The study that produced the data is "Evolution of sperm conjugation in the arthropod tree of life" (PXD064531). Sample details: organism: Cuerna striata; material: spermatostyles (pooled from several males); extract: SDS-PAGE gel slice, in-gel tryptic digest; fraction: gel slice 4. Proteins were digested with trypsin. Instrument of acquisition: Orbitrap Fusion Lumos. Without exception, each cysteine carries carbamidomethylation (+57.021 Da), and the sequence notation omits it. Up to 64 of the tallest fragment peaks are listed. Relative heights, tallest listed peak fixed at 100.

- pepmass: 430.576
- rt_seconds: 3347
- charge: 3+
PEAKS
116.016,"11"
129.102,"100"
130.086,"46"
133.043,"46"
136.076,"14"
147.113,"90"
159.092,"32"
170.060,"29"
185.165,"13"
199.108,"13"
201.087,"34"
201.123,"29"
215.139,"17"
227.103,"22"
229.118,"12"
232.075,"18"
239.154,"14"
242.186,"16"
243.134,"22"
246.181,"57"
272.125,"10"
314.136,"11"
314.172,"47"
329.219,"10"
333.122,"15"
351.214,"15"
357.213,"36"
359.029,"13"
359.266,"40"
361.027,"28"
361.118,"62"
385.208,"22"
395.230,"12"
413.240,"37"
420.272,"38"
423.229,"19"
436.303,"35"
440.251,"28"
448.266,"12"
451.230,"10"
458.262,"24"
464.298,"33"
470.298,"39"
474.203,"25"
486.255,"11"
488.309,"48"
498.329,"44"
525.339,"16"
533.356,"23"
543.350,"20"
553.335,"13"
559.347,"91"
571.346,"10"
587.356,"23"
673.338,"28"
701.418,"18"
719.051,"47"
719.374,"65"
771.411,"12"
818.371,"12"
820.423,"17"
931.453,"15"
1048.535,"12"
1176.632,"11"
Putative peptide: LKDLTCAELVK
Estimated probability: 99%
Chemical formula: C56H100N14O18S | Monoisotopic mass: 1288.7061 Da | Backbone bonds with an ion: 10 of 10 | Observed mass: 1288.706 Da | Order taken from the database: none
What each peak is: 129.102 -> y1-H2O, 559.347 -> y5, 147.113 -> y1, 719.374 -> y6, 361.118 -> int CAE, 246.181 -> y2, 488.309 -> y4, 314.172 -> int AEL, 130.086 -> y1-NH3, 133.043 -> immonium C(cam), 359.266 -> y3, 470.298 -> b4, 413.240 -> int AELV, 357.213 -> b3, 474.203 -> int CAEL, 458.262 -> int KDLT, 543.350 -> a5, 820.423 -> y7, 242.186 -> b2, 333.122 -> int TCA, 931.453 -> b8, 553.335 -> b5-H2O, 1048.535 -> y9, 1176.632 -> y10, 571.346 -> b5, 329.219 -> a3